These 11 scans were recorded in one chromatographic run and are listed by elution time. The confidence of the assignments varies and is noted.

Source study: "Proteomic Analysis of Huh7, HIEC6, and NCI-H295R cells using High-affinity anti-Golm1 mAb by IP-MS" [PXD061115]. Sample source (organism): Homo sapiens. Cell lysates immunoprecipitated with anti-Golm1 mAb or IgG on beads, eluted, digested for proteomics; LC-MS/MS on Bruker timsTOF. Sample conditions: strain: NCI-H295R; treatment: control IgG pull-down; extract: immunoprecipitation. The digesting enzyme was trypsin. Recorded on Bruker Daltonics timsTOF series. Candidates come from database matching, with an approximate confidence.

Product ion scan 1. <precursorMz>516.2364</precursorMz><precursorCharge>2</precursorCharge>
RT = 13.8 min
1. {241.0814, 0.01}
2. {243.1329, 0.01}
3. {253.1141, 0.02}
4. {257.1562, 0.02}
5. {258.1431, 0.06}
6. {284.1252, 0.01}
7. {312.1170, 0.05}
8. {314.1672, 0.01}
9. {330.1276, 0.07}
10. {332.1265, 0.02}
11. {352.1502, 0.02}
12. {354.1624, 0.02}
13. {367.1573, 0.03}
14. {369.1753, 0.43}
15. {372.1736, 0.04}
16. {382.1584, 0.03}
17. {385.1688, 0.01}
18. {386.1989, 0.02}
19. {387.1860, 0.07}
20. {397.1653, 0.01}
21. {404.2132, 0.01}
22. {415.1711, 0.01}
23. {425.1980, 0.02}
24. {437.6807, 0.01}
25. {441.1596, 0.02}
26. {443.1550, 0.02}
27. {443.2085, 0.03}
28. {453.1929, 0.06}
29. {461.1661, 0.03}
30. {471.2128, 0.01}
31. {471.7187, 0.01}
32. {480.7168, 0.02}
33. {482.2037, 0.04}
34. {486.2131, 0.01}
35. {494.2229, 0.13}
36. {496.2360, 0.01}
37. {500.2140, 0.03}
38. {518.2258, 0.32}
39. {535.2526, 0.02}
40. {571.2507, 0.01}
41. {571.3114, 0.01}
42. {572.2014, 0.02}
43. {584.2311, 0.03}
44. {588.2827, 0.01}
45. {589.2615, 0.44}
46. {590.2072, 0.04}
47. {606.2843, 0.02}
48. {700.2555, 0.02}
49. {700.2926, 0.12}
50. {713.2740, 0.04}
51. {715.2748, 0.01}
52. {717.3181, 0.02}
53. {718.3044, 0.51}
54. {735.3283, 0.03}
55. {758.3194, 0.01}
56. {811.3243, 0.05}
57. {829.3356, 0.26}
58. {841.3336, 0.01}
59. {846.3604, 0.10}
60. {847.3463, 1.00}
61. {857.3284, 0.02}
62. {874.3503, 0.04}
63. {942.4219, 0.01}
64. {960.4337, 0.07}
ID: unidentified

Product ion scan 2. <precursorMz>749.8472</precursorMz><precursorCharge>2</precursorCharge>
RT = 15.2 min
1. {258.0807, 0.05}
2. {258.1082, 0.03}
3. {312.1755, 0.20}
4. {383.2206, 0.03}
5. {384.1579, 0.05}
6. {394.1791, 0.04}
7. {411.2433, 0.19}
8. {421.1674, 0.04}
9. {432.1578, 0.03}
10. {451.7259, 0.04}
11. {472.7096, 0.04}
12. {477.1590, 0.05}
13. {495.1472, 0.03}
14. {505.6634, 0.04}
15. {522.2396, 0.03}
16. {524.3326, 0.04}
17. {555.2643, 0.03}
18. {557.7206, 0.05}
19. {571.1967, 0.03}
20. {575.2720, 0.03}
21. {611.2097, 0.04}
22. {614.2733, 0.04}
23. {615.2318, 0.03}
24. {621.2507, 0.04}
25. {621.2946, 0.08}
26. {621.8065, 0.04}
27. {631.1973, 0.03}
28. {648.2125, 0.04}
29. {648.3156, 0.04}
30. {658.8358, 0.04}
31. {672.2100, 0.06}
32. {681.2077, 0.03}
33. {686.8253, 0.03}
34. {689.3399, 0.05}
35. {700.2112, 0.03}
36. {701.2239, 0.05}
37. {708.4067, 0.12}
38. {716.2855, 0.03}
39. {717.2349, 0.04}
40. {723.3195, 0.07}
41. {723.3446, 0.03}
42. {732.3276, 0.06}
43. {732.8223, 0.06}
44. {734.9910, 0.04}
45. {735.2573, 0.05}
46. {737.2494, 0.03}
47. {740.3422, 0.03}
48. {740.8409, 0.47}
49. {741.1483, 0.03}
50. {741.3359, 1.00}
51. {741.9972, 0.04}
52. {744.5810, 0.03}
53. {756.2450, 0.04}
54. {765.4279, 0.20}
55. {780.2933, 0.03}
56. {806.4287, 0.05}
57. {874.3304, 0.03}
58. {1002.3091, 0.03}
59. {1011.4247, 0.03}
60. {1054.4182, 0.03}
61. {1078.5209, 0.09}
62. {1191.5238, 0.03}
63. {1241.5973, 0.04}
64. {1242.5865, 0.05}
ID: QEYDES(-h2o)GPSIVHR (confidence 75%) / QEYD(-h2o)ESGPSIVHR (confidence 10%)
Localization is not certain.
Fragment ions, assuming the first: b2 at 258.1082; y2 at 312.1755; y7²⁺ at 383.2206; y3 at 411.2433; b3 at 421.1674; internal-YDES(-h2o) at 477.1590; y4 at 524.3326; y11²⁺ at 621.2946; b5-NH3 at 648.2125; y6 at 708.4067; b6-NH3 at 717.2349; precursor-H2O²⁺ at 740.8409; precursor-NH3²⁺ at 741.3359; y7 at 765.4279; y10 at 1078.5209; y11 at 1241.5973

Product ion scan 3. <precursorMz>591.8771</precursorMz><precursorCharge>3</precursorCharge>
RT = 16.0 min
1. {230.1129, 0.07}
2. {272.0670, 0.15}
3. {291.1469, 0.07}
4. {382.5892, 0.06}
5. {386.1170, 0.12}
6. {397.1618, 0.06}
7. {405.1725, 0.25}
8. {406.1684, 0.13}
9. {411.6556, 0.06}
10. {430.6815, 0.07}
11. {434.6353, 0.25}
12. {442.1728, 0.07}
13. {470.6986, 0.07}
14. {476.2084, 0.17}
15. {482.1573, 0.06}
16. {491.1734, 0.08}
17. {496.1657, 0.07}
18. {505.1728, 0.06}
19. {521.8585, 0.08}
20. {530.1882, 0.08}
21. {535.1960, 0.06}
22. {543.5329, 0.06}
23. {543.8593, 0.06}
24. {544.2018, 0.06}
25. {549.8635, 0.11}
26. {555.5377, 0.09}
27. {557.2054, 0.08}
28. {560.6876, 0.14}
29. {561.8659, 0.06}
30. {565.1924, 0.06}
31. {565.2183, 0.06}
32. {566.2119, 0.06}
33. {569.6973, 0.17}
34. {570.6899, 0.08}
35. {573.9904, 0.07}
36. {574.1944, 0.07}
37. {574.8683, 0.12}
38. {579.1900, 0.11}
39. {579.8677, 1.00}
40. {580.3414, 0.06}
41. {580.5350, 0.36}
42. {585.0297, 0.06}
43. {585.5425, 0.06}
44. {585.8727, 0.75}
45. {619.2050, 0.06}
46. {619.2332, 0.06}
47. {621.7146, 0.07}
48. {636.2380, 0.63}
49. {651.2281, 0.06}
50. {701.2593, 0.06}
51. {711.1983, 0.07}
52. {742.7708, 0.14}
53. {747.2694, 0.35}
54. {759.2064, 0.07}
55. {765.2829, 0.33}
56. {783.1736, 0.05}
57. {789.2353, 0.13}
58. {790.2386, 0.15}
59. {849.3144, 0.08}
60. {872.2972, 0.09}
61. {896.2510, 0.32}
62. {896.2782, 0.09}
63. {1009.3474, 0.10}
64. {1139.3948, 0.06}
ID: EC(cam)C(cam)HGDLLEC(cam)ADDR, carrying an aluminium ion in place of three protons (+23.958 Da) at an undetermined site (confidence 90%)
Fragment ions: b2-H2O at 272.0670; y3 at 405.1725; y7-H2O²⁺ at 430.6815; y11³⁺ at 442.1728; y4 at 476.2084; b8-H2O²⁺ at 496.1657; b8²⁺ at 505.1728; y9-NH3²⁺ at 557.2054; b9-H2O²⁺ at 560.6876; b9²⁺ at 569.6973; precursor-H2O³⁺ at 585.8727; y5-NH3 at 619.2050; y5 at 636.2380; y12²⁺ at 742.7708; y6-H2O at 747.2694; y6 at 765.2829; b6 at 783.1736; b7 at 896.2510; b8 at 1009.3474

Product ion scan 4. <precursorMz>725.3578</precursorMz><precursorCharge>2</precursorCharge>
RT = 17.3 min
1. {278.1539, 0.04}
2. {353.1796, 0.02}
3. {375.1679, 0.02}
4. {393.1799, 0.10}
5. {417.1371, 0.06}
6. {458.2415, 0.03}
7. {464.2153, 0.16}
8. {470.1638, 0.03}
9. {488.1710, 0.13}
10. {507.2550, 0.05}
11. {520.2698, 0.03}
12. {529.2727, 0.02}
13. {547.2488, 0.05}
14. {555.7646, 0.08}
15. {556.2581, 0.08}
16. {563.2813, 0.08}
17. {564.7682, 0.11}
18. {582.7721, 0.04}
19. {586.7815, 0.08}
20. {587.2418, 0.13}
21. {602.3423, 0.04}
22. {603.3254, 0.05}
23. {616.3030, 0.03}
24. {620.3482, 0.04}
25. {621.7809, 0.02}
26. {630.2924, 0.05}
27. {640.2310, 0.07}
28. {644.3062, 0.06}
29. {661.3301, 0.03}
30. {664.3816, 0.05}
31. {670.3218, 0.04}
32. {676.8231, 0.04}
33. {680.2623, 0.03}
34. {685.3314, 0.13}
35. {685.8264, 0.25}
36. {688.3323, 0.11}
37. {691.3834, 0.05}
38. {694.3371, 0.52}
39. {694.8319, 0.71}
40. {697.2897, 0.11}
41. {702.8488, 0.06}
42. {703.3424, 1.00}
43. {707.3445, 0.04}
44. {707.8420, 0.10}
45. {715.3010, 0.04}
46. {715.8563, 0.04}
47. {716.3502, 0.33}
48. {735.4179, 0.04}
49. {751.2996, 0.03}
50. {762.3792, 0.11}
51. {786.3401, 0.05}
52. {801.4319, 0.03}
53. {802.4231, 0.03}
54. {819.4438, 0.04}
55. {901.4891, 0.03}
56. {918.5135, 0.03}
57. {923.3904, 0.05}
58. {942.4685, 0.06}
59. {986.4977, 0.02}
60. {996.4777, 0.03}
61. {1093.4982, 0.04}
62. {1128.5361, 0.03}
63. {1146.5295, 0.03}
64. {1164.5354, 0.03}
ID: no confident match

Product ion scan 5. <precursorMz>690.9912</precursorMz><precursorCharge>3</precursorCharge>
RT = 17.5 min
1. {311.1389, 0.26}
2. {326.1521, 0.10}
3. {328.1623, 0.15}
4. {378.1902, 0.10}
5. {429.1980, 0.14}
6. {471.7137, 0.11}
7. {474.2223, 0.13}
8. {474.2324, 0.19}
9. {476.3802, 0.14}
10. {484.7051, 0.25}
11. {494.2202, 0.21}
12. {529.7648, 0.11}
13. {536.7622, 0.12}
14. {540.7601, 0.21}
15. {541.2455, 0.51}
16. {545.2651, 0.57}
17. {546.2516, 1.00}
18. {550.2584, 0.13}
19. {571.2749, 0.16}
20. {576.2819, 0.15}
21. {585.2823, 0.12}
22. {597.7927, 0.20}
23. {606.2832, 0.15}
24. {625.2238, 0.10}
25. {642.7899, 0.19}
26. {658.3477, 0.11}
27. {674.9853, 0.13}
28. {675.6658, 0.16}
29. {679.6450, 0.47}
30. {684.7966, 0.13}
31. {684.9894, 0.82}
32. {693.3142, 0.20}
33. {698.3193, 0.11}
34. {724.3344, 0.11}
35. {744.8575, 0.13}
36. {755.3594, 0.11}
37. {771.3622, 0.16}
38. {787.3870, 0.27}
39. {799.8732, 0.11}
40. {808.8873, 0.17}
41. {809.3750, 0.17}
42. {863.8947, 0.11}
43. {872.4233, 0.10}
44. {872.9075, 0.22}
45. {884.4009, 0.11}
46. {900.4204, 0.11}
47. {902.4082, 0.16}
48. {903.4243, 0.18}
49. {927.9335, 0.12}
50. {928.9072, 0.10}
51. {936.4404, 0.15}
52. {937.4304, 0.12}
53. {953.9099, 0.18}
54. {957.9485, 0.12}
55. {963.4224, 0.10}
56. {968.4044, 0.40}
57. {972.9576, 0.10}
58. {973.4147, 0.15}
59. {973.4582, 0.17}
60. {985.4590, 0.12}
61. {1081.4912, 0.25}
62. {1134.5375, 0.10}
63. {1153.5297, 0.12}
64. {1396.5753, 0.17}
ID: QAQQERDELADEIANS(-h2o)SGK (confidence 20%) / QAQQERDELADEIANSS(-h2o)GK (confidence 20%)
Localization is not certain.
Fragment ions, assuming the first: b3-NH3 at 311.1389; b3 at 328.1623; internal-DELA at 429.1980; y5 at 474.2324; b8-NH3²⁺ at 484.7051; b9-H2O²⁺ at 540.7601; b9-NH3²⁺ at 541.2455; y6 at 545.2651; b10-H2O²⁺ at 576.2819; b10²⁺ at 585.2823; b11²⁺ at 642.7899; y7 at 658.3477; precursor-H2O³⁺ at 684.9894; b12-H2O²⁺ at 698.3193; b6-NH3 at 724.3344; b13-NH3²⁺ at 755.3594; y8 at 787.3870; y15-NH3²⁺ at 799.8732; y16-NH3²⁺ at 863.8947; y16²⁺ at 872.4233; y9-H2O at 884.4009; y9 at 902.4082; y17-NH3²⁺ at 927.9335; y17²⁺ at 936.4404; b8-NH3 at 968.4044; y10 at 973.4582; b9-NH3 at 1081.4912; b12-NH3 at 1396.5753

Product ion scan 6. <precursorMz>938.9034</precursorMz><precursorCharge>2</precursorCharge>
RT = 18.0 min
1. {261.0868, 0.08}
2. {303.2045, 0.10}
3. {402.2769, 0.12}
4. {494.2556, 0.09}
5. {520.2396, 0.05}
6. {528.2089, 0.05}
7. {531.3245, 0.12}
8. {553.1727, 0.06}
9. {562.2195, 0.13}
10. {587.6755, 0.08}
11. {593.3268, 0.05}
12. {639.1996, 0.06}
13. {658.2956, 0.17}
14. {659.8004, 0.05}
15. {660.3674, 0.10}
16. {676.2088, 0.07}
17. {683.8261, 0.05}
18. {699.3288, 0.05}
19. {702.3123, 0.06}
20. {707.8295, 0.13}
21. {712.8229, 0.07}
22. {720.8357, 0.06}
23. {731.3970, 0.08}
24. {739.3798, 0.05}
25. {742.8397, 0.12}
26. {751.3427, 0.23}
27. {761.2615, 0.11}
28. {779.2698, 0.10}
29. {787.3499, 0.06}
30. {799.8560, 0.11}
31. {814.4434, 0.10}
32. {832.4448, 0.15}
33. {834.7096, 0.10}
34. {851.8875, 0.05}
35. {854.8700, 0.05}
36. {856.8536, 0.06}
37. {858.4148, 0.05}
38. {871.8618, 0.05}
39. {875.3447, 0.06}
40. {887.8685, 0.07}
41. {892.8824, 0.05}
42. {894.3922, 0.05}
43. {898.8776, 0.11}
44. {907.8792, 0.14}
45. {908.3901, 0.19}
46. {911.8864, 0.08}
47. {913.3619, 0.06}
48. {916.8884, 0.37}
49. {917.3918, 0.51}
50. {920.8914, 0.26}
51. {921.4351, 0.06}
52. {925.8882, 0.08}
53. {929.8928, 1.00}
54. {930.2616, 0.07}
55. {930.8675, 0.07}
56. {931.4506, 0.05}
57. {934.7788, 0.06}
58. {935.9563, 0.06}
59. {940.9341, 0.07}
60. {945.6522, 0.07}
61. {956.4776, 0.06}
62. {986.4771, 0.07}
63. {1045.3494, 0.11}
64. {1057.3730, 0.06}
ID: MEDSVGC(cam)LETAEEVKR with an aluminium ion in place of three protons (+23.958 Da); the site is not settled (confidence 90%)
Protein's organism: Homo sapiens
Fragment ions: b2 at 261.0868; y3 at 402.2769; y4 at 531.3245; b5 at 562.2195; y11²⁺ at 658.2956; y5 at 660.3674; y12-NH3²⁺ at 699.3288; y12²⁺ at 707.8295; y6 at 731.3970; y13-NH3²⁺ at 742.8397; y13²⁺ at 751.3427; b7-H2O at 761.2615; b7 at 779.2698; y14-H2O²⁺ at 799.8560; y7-H2O at 814.4434; y7 at 832.4448; precursor-H2O²⁺ at 929.8928; b9 at 1045.3494

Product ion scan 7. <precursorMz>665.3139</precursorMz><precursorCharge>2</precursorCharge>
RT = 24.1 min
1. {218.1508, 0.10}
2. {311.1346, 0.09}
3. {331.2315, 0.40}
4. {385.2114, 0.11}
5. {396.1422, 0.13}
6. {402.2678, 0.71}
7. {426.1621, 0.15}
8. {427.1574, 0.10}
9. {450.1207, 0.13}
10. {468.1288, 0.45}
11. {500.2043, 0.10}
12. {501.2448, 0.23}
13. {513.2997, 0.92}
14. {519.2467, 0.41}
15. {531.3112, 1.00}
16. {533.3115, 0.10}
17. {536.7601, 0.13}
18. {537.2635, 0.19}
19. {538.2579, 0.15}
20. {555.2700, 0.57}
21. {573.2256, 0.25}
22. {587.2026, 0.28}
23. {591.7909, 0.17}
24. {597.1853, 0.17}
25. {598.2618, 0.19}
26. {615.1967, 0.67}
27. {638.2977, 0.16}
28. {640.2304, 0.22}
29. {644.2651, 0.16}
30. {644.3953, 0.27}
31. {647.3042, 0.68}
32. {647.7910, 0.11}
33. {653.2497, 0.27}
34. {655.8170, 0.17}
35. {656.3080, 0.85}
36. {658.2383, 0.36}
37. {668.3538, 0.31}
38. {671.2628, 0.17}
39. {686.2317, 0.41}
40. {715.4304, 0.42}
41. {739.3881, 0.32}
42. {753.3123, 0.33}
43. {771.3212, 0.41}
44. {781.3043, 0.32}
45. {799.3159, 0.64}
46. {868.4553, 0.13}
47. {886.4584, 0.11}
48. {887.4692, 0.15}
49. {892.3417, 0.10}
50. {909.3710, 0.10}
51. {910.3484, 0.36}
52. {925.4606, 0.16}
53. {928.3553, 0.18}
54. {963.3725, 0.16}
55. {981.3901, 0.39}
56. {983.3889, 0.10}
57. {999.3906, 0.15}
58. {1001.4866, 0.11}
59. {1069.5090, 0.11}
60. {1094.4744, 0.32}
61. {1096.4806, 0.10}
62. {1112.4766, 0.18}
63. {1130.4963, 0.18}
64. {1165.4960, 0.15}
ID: EQADFALEALAK and an aluminium ion in place of three protons (+23.958 Da), position not fixed by the fragments (confidence 45%) / EQADFAIEALAK plus an aluminium ion in place of three protons (+23.958 Da), site not determined (confidence 45%)
I/L variants: identical fragment masses.
Fragment ions, assuming the first: y2 at 218.1508; b3-H2O at 311.1346; y3 at 331.2315; y4 at 402.2678; b4-H2O at 450.1207; b4 at 468.1288; y9²⁺ at 501.2448; y5-H2O at 513.2997; y5 at 531.3112; y10²⁺ at 536.7601; a5 at 587.2026; y11-H2O²⁺ at 591.7909; b5-H2O at 597.1853; b5 at 615.1967; y6 at 644.3953; precursor-H2O²⁺ at 656.3080; a6 at 658.2383; b6 at 686.2317; y7 at 715.4304; a7 at 771.3212; b7-H2O at 781.3043; b7 at 799.3159; b8-H2O at 910.3484; b8 at 928.3553; b9-H2O at 981.3901; b9 at 999.3906; y9 at 1001.4866; b10-H2O at 1094.4744; b10 at 1112.4766; b11-H2O at 1165.4960

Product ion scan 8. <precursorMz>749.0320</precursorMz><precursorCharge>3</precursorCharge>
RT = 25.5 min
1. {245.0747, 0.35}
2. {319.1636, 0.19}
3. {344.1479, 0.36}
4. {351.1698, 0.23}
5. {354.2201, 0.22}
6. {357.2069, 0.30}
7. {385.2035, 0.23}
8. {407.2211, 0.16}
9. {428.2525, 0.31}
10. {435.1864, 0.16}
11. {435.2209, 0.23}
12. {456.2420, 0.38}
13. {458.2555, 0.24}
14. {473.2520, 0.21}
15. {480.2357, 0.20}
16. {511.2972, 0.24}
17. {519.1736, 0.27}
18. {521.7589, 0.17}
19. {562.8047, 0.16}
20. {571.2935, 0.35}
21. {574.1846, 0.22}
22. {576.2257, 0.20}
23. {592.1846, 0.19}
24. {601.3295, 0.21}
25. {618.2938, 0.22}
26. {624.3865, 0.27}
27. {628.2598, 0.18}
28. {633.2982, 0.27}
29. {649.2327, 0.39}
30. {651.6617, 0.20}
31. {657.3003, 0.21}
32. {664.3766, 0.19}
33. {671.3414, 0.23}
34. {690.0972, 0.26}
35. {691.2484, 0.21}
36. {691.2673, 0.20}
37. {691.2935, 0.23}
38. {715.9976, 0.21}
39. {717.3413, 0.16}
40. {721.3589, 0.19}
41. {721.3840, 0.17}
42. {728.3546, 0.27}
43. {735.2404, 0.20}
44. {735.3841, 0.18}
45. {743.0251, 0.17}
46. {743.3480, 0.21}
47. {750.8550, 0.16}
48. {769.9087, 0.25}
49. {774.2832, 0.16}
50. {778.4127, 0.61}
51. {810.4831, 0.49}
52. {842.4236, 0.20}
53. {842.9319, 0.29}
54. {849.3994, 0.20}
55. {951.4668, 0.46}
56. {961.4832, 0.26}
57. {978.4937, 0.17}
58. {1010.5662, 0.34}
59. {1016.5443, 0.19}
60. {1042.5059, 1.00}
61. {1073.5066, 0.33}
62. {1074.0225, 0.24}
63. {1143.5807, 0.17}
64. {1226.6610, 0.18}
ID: VEDM(ox)AELTCLNEASVLHNLK (confidence 99%)
PTMs: oxidation on M4
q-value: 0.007
Fragment ions: b3 at 344.1479; y3-NH3 at 357.2069; y4 at 511.2972; y10²⁺ at 562.8047; y5 at 624.3865; b6 at 691.2673; y13²⁺ at 721.3840; precursor-H2O³⁺ at 743.0251; precursor-NH3³⁺ at 743.3480; y7 at 810.4831; y15²⁺ at 842.4236; y15²⁺ isotope at 842.9319; y17²⁺ at 951.4668; y9 at 1010.5662; y19²⁺ at 1073.5066

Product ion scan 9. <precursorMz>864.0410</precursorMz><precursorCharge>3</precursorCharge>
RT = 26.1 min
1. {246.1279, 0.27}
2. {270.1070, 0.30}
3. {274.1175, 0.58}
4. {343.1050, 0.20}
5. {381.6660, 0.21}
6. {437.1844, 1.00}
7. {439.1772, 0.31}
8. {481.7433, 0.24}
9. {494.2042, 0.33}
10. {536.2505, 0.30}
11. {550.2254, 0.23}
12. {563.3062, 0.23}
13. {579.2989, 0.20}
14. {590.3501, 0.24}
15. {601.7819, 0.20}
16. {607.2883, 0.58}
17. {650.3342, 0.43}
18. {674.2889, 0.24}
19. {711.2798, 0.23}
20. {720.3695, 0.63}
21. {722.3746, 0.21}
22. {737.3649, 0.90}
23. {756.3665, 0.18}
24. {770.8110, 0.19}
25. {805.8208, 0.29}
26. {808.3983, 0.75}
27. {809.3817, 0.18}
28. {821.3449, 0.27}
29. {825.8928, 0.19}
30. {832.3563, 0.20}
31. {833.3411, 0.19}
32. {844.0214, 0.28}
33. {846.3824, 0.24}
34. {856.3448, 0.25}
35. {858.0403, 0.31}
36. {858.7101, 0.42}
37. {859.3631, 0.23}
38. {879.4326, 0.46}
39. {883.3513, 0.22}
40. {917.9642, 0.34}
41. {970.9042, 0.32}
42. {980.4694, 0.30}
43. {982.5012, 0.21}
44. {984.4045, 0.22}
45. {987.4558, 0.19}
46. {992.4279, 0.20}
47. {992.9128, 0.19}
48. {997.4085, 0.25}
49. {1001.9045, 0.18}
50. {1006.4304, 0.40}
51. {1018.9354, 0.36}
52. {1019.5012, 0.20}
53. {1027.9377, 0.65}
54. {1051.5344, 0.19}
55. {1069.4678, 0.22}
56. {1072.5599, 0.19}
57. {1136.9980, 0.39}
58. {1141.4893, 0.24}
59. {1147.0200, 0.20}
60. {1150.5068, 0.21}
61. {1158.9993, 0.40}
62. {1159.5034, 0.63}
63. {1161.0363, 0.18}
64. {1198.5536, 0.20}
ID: no confident match

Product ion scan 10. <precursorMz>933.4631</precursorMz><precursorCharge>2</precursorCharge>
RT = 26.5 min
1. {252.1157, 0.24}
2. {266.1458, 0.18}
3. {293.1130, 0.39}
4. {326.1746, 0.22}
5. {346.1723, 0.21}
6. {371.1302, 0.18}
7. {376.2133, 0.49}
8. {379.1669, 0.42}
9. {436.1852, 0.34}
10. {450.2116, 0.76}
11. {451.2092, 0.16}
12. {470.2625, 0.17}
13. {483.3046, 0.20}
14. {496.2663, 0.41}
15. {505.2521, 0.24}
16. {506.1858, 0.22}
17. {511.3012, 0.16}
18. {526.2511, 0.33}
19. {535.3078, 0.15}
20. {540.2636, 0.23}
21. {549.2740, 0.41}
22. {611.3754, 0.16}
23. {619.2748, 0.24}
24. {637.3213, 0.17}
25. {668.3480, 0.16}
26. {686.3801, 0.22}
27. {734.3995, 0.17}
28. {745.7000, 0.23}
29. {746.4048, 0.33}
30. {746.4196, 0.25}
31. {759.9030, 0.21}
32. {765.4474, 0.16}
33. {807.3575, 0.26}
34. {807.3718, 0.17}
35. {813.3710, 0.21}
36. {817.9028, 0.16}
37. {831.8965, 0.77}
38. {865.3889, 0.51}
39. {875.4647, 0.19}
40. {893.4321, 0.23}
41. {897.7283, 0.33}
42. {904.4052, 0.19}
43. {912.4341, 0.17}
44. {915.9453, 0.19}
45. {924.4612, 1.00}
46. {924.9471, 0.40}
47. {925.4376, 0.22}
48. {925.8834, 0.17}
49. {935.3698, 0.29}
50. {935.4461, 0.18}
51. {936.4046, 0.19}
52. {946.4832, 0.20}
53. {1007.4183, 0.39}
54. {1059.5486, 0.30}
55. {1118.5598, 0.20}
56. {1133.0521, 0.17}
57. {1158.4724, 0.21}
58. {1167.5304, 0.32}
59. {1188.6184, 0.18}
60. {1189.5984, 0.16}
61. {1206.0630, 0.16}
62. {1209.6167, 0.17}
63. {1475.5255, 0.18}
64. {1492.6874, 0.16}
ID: (+26)-HSQAVEELAEQLEQTK (confidence 60%)
Fragment ions: y3 at 376.2133; b3 at 379.1669; b4 at 450.2116; y4 at 505.2521; b5 at 549.2740; y6 at 746.4048; b7 at 807.3575; precursor-H2O²⁺ at 924.4612; precursor-NH3²⁺ at 924.9471; y8 at 946.4832; y9 at 1059.5486; y10 at 1188.6184

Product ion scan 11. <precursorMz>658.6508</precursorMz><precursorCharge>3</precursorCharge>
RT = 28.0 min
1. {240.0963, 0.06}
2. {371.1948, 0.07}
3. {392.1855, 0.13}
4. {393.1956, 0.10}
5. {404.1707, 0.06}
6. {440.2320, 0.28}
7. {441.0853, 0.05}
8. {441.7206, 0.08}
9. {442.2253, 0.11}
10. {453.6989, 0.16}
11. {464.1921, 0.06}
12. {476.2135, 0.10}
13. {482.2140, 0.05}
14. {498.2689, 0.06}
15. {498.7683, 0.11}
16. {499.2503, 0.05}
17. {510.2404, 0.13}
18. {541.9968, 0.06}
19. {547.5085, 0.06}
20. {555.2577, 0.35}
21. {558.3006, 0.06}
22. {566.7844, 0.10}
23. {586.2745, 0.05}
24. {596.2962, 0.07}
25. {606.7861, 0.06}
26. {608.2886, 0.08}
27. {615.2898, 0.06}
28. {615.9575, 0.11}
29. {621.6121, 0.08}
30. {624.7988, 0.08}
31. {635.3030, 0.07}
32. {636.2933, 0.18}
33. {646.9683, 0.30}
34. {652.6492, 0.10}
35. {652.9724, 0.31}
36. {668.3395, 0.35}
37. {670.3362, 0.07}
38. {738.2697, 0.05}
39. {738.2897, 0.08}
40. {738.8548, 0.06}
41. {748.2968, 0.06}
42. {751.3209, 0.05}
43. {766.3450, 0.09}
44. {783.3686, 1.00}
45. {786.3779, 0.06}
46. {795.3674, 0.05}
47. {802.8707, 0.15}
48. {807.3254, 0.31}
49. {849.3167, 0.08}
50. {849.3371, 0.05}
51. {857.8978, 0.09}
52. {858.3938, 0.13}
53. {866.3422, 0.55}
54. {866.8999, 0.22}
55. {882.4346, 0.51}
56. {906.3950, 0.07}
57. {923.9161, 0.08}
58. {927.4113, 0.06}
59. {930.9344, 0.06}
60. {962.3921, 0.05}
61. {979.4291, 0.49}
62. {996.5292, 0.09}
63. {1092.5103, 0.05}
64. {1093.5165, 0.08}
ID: LQQELDDLLVDLDHQR plus an aluminium ion in place of three protons (+23.958 Da), site not determined (confidence 90%)
Protein's organism: Homo sapiens
Fragment ions: y6²⁺ at 392.1855; y3 at 440.2320; y7²⁺ at 441.7206; b4-NH3 at 482.2140; y8²⁺ at 498.2689; b4 at 499.2503; y4 at 555.2577; precursor-H2O³⁺ at 652.6492; precursor-NH3³⁺ at 652.9724; y5 at 668.3395; b6 at 751.3209; y6-NH3 at 766.3450; y6 at 783.3686; y13²⁺ at 802.8707; b7-NH3 at 849.3167; y14-H2O²⁺ at 857.8978; y14-NH3²⁺ at 858.3938; b7 at 866.3422; y14²⁺ at 866.8999; y7 at 882.4346; y15²⁺ at 930.9344; b8-NH3 at 962.3921; b8 at 979.4291; b9 at 1092.5103